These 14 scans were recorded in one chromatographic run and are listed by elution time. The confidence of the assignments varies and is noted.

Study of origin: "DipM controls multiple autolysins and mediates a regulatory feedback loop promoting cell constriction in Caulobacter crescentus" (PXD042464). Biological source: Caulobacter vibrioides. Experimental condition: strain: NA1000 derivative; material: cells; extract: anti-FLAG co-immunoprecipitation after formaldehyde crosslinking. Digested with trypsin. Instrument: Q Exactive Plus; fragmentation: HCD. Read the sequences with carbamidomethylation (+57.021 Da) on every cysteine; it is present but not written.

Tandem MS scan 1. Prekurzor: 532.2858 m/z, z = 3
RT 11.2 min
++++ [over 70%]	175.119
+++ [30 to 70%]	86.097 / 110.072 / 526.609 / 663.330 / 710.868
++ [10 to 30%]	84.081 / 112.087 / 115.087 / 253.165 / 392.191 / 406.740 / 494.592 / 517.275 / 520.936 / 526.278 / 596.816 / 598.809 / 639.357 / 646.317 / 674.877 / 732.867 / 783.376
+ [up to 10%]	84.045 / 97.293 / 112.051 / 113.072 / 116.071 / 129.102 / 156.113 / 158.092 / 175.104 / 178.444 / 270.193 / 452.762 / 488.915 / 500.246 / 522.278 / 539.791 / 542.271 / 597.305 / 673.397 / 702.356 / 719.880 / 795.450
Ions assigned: 84.045 (imm. E-H2O) | 86.097 (imm. L/I) | 110.072 (imm. H) | 112.087 (imm. R-NH3) | 158.092 (y1-NH3+) | 175.119 (y1+) | 253.165 (b2-NH3+) | 270.193 (b2+) | 392.191 (y6++) | 406.740 (b7++) | 494.592 (y12+++) | 500.246 (y4-NH3+) | 517.275 (y4+) | 526.278 (p-H2O+++) | 526.609 (p-NH3+++) | 539.791 (b9++) | 542.271 (y9++) | 596.816 (b10++) | 598.809 (y10++) | 646.317 (y5+) | 663.330 (y11++) | 702.356 (b12-NH3++) | 710.868 (b12++) | 732.867 (y12-NH3++) | 783.376 (y6+) | 795.450 (b7-NH3+)
Putative peptide: IRELGSRHENLDR [almost certain]
Precursor mass error: +1.3 ppm | Protein's organism: Caulobacter vibrioides

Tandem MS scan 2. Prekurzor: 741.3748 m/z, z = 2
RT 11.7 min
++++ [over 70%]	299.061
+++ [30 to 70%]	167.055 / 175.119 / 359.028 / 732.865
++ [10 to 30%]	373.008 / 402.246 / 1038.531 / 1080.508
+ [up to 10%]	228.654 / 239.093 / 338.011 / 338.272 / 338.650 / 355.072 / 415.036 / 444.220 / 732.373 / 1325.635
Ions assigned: 175.119 (y1+) | 402.246 (y4+) | 444.220 (b4+) | 732.373 (p-H2O++) | 732.865 (p-NH3++) | 1038.531 (y9+) | 1080.508 (b9+) | 1325.635 (y12+)
Putative peptide: RSAEHQIEEVGAR [highly likely]
Precursor mass error: -2.2 ppm | Protein's organism: Caulobacter vibrioides

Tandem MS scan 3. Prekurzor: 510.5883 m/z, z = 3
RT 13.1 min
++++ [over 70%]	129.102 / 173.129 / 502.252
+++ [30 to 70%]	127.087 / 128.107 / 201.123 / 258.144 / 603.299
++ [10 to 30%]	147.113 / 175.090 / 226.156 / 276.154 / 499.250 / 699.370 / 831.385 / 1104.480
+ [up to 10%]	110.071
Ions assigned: 129.102 (y1-H2O+) | 147.113 (y1+) | 173.129 (a2+) | 201.123 (b2+) | 226.156 (int. PK) | 258.144 (y2-H2O+) | 276.154 (y2+) | 499.250 (int. PKGES) | 502.252 (y4+) | 603.299 (y5+) | 699.370 (b7+) | 831.385 (y7+) | 1104.480 (y10+)
Putative peptide: VTPKGESPMTPEEK [almost certain]
Precursor mass error: -0.8 ppm | Protein's organism: Caulobacter vibrioides

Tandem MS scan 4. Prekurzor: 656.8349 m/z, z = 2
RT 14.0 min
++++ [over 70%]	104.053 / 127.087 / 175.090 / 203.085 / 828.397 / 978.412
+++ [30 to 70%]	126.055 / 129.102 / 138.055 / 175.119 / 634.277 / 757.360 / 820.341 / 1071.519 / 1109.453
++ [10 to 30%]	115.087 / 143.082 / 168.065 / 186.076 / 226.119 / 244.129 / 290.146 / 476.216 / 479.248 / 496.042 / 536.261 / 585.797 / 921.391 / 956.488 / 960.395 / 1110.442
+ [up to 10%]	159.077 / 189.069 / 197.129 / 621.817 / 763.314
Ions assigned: 115.087 (a2+) | 143.082 (b2+) | 175.119 (y1+) | 536.261 (y9++) | 585.797 (y10++) | 757.360 (y6+) | 828.397 (y7+) | 956.488 (y8+) | 1071.519 (y9+)
Putative peptide: AAVDKAGQYAYR [almost certain]
Precursor mass error: -1.4 ppm | Protein's organism: Caulobacter vibrioides
Probable co-eluting peptide: AMMGTGEGTGEDR, charge 2, m/z 656.27; its peaks: 203.085 (b2+) | 290.146 (y2+) | 634.277 (y6+) | 763.314 (y7+) | 820.341 (y8+) | 921.391 (y9+) | 978.412 (y10+) | 1109.453 (y11+)

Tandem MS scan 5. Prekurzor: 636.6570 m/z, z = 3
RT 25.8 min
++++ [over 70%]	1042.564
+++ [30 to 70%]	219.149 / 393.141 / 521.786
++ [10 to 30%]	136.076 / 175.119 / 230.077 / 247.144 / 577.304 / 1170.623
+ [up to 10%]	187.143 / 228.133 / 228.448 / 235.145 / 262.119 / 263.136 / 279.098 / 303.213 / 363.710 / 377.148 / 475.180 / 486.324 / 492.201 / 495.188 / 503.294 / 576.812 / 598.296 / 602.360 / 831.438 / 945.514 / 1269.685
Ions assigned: 136.076 (imm. Y) | 175.119 (y1+) | 219.149 (a2+) | 228.133 (int. VQ) | 230.077 (int. ND) | 247.144 (b2+) | 262.119 (int. FN) | 279.098 (int. DY) | 303.213 (y2+) | 377.148 (int. FND) | 393.141 (int. NDY) | 503.294 (y4+) | 521.786 (y9++) | 576.812 (y10-H2O++) | 577.304 (y10-NH3++) | 602.360 (y5+) | 945.514 (y8+) | 1042.564 (y9+) | 1170.623 (y10+) | 1269.685 (y11+)
Putative peptide: VFNDYVQPNTQVAEKR [almost certain]
Precursor mass error: -2.4 ppm | Protein's organism: Caulobacter vibrioides

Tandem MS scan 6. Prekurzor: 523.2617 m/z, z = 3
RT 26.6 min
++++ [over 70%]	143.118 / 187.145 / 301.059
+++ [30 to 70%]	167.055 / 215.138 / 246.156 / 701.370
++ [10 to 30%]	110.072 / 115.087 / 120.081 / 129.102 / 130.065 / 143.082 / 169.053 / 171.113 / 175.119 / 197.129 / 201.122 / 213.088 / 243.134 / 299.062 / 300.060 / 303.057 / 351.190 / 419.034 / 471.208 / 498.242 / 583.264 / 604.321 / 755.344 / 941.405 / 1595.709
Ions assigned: 110.072 (imm. H) | 143.118 (a2+) | 171.113 (b2+) | 175.119 (y1+) | 246.156 (y2+) | 471.208 (y9++) | 498.242 (y4+) | 583.264 (y11-H2O++) | 755.344 (y7+) | 941.405 (y9+)
Putative peptide: AVTIELGEGAEHDAR [highly likely]
Precursor mass error: -0.3 ppm | Protein's organism: Caulobacter vibrioides

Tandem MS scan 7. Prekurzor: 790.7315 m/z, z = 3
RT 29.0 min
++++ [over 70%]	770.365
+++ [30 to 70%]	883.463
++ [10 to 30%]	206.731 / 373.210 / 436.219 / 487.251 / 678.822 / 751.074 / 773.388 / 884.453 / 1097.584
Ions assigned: 373.210 (y3+) | 436.219 (b7++) | 487.251 (y4+) | 678.822 (b12-H2O++) | 770.365 (y7+) | 883.463 (y8+) | 1097.584 (y10+)
Putative peptide: RIDENKDDSSITIIPADNPEK [highly likely]
Precursor mass error: +0.7 ppm | Protein's organism: Caulobacter vibrioides

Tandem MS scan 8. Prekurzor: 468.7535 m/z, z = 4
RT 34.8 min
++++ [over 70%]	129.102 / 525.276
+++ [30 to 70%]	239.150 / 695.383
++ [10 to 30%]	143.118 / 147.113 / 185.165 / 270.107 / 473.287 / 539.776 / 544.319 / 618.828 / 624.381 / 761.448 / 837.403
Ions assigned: 129.102 (y1-H2O+) | 147.113 (y1+) | 239.150 (b2-NH3+) | 270.107 (int. PGD) | 525.276 (b5+) | 539.776 (y9++) | 624.381 (y5+) | 695.383 (b7+) | 761.448 (y6+)
Putative peptide: VRPGDLGVDAMHINLHK [highly likely]
Precursor mass error: +0.7 ppm | Protein's organism: Caulobacter vibrioides

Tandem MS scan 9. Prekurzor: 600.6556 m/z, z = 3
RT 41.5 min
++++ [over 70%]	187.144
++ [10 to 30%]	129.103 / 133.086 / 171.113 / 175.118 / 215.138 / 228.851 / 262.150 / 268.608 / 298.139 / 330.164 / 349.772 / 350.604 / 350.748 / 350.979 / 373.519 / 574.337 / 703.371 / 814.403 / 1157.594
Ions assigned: 175.118 (y1+) | 187.144 (a2+) | 215.138 (b2+) | 330.164 (b3+) | 703.371 (y6+) | 814.403 (y7-NH3+) | 1157.594 (y11+)
Putative peptide: TIDVTIPTGAQEGQTLR [highly likely]
Precursor mass error: +1.4 ppm | Protein's organism: Caulobacter vibrioides

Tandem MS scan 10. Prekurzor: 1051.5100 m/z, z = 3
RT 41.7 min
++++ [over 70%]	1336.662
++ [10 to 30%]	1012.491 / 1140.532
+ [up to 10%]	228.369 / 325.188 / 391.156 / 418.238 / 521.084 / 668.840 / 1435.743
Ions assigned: 325.188 (int. QVP) | 418.238 (y4+) | 668.840 (y13++) | 1012.491 (y10+) | 1140.532 (y11+) | 1336.662 (y13+) | 1435.743 (y14+)
Putative peptide: YSEPMKATVQGPDGQQVPVQMGSYGVGVSR [about even]

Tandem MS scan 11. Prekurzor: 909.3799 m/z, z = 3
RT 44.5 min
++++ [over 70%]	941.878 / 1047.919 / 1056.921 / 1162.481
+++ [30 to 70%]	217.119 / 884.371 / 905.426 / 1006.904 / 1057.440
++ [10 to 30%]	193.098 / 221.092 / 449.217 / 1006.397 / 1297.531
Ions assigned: 217.119 (y2+) | 884.371 (b15++) | 941.878 (b16++) | 1006.397 (b17++) | 1006.904 (b17++ isotope) | 1047.919 (b18-H2O++) | 1056.921 (b18++) | 1162.481 (b21++) | 1297.531 (b23-NH3++)
Putative peptide: RGDLEEEIDDDEDHVDETPGGWTP [highly likely]
Precursor mass error: -3.1 ppm | Protein's organism: Caulobacter vibrioides

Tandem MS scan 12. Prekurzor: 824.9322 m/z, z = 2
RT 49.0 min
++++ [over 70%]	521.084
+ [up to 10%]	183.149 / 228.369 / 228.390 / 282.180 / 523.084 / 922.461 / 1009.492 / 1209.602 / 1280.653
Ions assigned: 922.461 (y8+) | 1009.492 (y9+) | 1209.602 (y11+) | 1280.653 (y12+)
Putative peptide: SAPIASLSAVEVDYAR [highly likely]
Precursor mass error: +1.8 ppm | Protein's organism: Caulobacter vibrioides

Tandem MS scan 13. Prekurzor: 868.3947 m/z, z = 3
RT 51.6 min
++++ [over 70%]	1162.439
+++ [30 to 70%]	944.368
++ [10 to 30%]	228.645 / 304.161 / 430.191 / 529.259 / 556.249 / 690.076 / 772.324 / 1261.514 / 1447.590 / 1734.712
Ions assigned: 304.161 (y2+) | 556.249 (y4+) | 772.324 (y6+) | 944.368 (y8+) | 1162.439 (y10+) | 1261.514 (y11+) | 1447.590 (y12+) | 1734.712 (y15+)
Putative peptide: AAVSGADVVVADTWVSMGDTDHDER [highly likely]
Precursor mass error: +0.7 ppm | Protein's organism: Caulobacter vibrioides

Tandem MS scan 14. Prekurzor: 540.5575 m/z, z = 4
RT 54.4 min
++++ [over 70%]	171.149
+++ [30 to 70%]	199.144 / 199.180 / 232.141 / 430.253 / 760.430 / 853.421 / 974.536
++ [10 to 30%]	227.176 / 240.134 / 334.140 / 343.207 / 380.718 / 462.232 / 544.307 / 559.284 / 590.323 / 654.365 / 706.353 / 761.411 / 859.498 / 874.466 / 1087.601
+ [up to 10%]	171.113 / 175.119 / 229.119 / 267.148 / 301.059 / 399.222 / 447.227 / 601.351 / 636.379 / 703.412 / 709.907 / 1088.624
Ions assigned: 171.113 (int. GI) | 171.149 (a2+) | 175.119 (y1+) | 199.144 (b2+) | 199.180 (int. II-CO) | 227.176 (int. II) | 229.119 (int. ID) | 232.141 (y2+) | 334.140 (int. DFA) | 343.207 (y6-H2O++) | 380.718 (y7++) | 399.222 (int. VGIE) | 430.253 (y8++) | 462.232 (y4+) | 544.307 (y10++) | 590.323 (y5+) | 636.379 (y12++) | 654.365 (y18+++) | 703.412 (y6+) | 709.907 (y13++) | 760.430 (y7+) | 859.498 (y8+) | 974.536 (y9+) | 1087.601 (y10+)
Putative peptide: VVGIEKDFAIIDVGLKTEGR [almost certain]
Precursor mass error: +0.5 ppm | Protein's organism: Caulobacter vibrioides